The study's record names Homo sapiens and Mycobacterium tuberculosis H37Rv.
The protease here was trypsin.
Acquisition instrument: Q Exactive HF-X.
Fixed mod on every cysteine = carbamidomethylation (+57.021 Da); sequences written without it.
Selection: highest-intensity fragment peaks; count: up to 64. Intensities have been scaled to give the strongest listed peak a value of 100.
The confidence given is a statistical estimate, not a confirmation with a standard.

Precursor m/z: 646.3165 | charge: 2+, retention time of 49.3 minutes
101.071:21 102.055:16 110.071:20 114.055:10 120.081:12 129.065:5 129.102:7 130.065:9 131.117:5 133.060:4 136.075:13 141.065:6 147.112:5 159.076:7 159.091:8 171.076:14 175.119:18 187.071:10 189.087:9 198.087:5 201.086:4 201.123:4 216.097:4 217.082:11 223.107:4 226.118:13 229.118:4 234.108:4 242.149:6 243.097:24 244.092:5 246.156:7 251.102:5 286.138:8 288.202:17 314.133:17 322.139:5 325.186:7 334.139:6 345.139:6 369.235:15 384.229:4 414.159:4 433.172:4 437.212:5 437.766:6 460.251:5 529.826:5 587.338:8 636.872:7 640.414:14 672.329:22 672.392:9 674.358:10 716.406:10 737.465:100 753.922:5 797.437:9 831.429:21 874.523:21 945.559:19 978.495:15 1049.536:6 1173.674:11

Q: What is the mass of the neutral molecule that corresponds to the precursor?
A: Take the m/z, subtract 1.00728, multiply what remains by 2, and you get 1290.618 Da.

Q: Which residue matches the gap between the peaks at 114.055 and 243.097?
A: Subtraction gives 129.042, which matches the residue mass of glutamate (E) (129.043).

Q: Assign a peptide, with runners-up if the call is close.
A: (+42.01)-AEAFDATQAVAR
Estimated confidence: near certain, 99%

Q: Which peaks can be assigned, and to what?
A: 101.071 [imm Q], 102.055 [imm E], 114.055 [b(1)], 120.081 [imm F], 175.119 [y(1)], 242.149 [AVA internal], 243.097 [b(2)], 246.156 [y(2)], 286.138 [a(3)], 314.133 [b(3)], 334.139 [AFD internal], 716.406 [y(7)], 831.429 [y(8)], 978.495 [y(9)], 1049.536 [y(10)]
Probably co-isolated: TDQSYAVDIAHPPAALLR (3+, m/z 646.67): 217.082 [b(2)], 288.202 [y(2)], 345.139 [b(3)], 640.414 [y(6)], 737.465 [y(7)], 874.523 [y(8)], 945.559 [y(9)], 1173.674 [y(11)]